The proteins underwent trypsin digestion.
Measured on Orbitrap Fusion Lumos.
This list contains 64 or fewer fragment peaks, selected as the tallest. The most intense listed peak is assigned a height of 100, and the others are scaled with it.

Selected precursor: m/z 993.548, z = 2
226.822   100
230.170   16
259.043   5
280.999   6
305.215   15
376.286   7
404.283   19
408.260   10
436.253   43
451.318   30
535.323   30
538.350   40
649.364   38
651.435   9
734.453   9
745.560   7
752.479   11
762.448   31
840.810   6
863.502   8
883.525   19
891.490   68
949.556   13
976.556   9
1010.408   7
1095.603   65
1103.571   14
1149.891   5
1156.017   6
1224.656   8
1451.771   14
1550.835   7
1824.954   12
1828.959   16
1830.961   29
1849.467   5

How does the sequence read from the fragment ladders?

The 2+ precursor ion, m/z 993.548, has neutral mass 1985.081 Da.

y ladder, read from the C-terminal end, beginning with water plus a proton (19.018):
y1 451.318: +432.300 = K(+304.21)
y2 538.350: +87.032 = S
y3 651.435: +113.085 = L/I
y4 752.479: +101.044 = T
y5 883.525: +131.046 = M
y7 1095.603: +212.078 = a gap that fits D + P (order open)
y(n) 1451.771: +356.168 = an unread stretch
y(n) 1550.835: +99.064 = V
From the final y ion to the full peptide (MH+): 435.25 = M with the terminal +304.21

b fragments, read from the N-terminus, starting with one proton (1.007):
b1 436.253: +435.246 = M with the terminal +304.21
b2 535.323: +99.070 = V
b3 649.364: +114.041 = N
b4 762.448: +113.084 = L/I
b5 891.490: +129.042 = E
b7 1103.571: +212.081 = a gap that fits D + P (order open)

Combined: [TMTpro]-MVNLE[gap 212.081]MTLSK[TMTpro]. These steps give only the mass of each gap. Mass does not tell L from I, so L stands for either.

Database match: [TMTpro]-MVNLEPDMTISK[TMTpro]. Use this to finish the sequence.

- PD: calculated 212.080, observed 212.081
Calculated mass 1985.082 Da; observed 1985.081 Da.

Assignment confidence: 99%
Peak labels: 451.318 = y1, 538.350 = y2, 651.435 = y3, 752.479 = y4, 883.525 = y5, 1095.603 = y7, 1451.771 = y10, 1550.835 = y11, 436.253 = b1, 535.323 = b2, 649.364 = b3, 762.448 = b4, 891.490 = b5, 1103.571 = b7, 408.260 = a1, 734.453 = a4, 305.215 = intact tag